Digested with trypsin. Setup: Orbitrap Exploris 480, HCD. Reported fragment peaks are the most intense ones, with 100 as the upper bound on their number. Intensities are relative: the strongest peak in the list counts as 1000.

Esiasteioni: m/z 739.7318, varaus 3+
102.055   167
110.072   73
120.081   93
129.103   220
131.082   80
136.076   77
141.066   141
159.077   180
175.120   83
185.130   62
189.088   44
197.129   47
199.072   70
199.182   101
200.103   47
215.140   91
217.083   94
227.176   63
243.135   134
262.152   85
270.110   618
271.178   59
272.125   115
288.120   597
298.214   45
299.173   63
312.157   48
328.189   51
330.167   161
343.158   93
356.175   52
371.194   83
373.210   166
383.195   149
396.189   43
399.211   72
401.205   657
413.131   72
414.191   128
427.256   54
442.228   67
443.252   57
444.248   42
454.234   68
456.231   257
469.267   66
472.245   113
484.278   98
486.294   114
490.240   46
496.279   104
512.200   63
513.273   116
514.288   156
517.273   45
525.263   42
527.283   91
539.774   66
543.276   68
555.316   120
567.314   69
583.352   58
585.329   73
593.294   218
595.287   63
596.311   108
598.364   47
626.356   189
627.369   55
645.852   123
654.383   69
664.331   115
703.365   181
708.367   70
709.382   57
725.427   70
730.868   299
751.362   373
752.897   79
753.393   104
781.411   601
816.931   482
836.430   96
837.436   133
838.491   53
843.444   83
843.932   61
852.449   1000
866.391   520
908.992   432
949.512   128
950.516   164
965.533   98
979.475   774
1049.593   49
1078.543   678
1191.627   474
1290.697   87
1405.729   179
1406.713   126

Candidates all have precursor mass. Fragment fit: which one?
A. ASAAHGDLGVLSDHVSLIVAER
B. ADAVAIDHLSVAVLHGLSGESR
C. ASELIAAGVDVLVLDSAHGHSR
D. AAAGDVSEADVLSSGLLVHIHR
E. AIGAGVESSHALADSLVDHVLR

Select C (ASELIAAGVDVLVLDSAHGHSR). b and y ions with a match: 2 for A, 3 for B, 28 for C, 1 for D and 3 for E.

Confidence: confident
Assignments: 852.45 y17++, 979.48 y9, 1078.54 y10, 401.21 b4, 270.11 b3-H2O, 781.41 y15++, 288.12 b3, 866.39 y8, 816.93 y16++, 1191.63 y11, 908.99 y18++, 751.36 y7, 456.23 y4, 593.29 y5, 703.37 y13++, 159.08 b2, 1405.73 y13, 102.06 E immonium, 373.21 a4, 330.17 internal SEL, 514.29 b5, 383.20 b4-H2O, 141.07 b2-H2O, 243.14 internal EL, 645.85 y12++, 272.13 internal GVD, 664.33 y6, 486.29 a5, 496.28 b5-H2O, 753.39 y14++ 13C, 199.18 internal LI-CO, 965.53 y19++, 217.08 internal SE, 215.14 internal EL-CO, 1290.70 y12, 262.15 y2, 371.19 internal GVDV, 175.12 y1, 843.44 y17-H2O++, 131.08 a2, 752.90 y14++, 585.33 b6, 110.07 H immonium, 399.21 y3, 199.07 internal SE-H2O, 567.31 b6-H2O, 539.77 y10++, 227.18 internal LI, 299.17 internal AAGV, 185.13 internal IA, 843.93 y17-NH3++, 443.25 internal SELI, 427.26 internal ELIA, 328.19 internal DVL, 312.16 internal SEL-H2O, 200.10 internal AAG, 490.24 y9++, 298.21 internal LIA, 189.09 internal SE-CO